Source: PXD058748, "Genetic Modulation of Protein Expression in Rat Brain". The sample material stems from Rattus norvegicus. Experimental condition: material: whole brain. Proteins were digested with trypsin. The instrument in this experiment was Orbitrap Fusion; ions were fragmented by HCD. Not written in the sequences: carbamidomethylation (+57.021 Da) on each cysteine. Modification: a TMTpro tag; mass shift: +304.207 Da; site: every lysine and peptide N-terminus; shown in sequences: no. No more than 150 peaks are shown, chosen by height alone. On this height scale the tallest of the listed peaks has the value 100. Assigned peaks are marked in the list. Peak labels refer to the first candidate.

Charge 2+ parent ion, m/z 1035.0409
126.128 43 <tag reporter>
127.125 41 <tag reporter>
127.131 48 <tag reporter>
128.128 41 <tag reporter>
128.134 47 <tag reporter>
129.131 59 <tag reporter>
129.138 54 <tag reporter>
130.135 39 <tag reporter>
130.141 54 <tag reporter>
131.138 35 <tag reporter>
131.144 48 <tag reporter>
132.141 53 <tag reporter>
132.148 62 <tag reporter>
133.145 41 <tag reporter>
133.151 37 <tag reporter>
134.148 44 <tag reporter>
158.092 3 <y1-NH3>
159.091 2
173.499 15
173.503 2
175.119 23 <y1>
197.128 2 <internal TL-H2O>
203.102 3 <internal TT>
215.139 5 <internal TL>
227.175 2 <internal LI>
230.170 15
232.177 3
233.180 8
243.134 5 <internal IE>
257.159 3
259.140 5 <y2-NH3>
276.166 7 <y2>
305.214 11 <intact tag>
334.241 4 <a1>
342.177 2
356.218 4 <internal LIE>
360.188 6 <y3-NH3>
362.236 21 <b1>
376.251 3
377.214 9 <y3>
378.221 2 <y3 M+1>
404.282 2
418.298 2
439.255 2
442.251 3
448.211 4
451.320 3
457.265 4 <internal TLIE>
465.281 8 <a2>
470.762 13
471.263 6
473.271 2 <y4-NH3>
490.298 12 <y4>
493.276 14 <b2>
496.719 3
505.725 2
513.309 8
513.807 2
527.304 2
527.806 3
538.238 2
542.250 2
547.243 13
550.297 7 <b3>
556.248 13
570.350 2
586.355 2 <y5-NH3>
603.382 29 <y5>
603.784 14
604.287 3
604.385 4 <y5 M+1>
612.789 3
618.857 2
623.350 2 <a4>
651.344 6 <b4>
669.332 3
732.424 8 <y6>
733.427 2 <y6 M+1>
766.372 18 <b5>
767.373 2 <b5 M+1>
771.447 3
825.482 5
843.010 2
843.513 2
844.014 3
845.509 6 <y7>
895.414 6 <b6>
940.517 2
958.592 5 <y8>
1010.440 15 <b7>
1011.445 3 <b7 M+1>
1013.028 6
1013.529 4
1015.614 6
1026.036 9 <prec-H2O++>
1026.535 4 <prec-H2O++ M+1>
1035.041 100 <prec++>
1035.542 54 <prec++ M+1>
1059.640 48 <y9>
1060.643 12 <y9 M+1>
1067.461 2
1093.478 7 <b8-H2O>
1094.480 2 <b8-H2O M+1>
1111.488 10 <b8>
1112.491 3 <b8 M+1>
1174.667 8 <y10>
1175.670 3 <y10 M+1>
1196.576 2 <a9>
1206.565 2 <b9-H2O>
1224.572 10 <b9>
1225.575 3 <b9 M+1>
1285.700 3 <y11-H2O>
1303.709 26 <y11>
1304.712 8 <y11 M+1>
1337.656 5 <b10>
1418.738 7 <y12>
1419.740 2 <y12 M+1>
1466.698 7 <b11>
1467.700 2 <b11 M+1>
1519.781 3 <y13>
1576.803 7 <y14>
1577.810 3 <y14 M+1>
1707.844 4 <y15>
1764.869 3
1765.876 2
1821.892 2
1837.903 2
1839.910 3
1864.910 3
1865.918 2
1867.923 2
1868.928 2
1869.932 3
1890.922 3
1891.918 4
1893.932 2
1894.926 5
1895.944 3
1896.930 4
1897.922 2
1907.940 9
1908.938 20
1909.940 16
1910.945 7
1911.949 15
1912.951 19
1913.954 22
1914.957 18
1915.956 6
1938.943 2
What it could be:
* GMGTDEDTLIEILTTR, 0.99
Mods: only the fixed ones
Elemental formula: C81[13C]7H150N20[15N]2O32S
Matched intensity: 78%
Backbone bonds with an ion: 15 of 15
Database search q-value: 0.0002
Protein match: Annexin A3 (Anxa3, P14669)